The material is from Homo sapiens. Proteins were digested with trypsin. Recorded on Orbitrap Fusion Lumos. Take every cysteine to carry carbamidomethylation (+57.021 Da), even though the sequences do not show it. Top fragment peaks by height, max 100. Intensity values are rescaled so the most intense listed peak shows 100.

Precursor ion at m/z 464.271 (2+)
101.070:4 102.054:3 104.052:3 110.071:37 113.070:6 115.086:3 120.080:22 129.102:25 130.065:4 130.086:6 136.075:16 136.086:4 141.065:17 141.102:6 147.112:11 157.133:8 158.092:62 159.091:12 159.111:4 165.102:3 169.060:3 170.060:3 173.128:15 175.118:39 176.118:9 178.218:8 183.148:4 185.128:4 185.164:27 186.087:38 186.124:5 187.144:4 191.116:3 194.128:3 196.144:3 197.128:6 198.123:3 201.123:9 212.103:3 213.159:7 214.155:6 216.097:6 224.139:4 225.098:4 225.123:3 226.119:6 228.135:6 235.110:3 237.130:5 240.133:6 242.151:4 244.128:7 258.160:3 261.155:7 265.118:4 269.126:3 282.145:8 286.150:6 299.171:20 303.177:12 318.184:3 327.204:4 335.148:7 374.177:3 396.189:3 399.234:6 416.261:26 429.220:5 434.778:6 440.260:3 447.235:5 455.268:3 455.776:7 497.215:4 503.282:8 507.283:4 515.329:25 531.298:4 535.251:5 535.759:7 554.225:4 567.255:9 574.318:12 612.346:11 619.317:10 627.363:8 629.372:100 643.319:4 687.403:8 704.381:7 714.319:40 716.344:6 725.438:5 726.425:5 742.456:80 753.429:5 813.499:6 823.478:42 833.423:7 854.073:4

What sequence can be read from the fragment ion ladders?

The neutral mass of the precursor (m/z 464.271, 2+) is 926.527 Da.

y series, read from the C-terminus, starting from water plus a proton (19.018):
y1 175.118: +156.100 = R
y2 303.177: +128.059 = Q
y3 416.261: +113.084 = L/I
y4 515.329: +99.068 = V
y5 629.372: +114.043 = N
y6 742.456: +113.084 = L/I
y7 813.499: +71.043 = A
Going from the last y ion to the whole peptide (MH+): 114.04 = N

From the N-terminus, the b series, with one proton (1.007) as its origin:
b2 186.087: +185.080 = a gap, perhaps A + N, or G + Q
b3 299.171: +113.084 = L/I
b? 753.429: +454.258 = a gap, left open
Mass difference, last b ion to MH+ minus H2O: 156.10 = R

Assigned peptide NALNVLQR, theoretical mass 926.530 Da. The mass differences alone cannot distinguish L from I.

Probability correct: 0.99
Fragment assignments:
y1 175.118
y2 303.177
y3 416.261
y4 515.329
y5 629.372
y6 742.456
y7 813.499
b2 186.087
b3 299.171
b7 753.429
y2-17 286.150
y3-17 399.234
y5-17 612.346
b2-17 169.060
b3-17 282.145
b4-17 396.189
a2 158.092
prec-18^2+ 455.268
int. AL-28 157.133
int. AL 185.128
int. VL-28 185.164
int. VL 213.159
int. LQ-28 214.155
int. LN 228.135
int. LQ 242.151
int. LNV 327.204
imm(Q) 101.070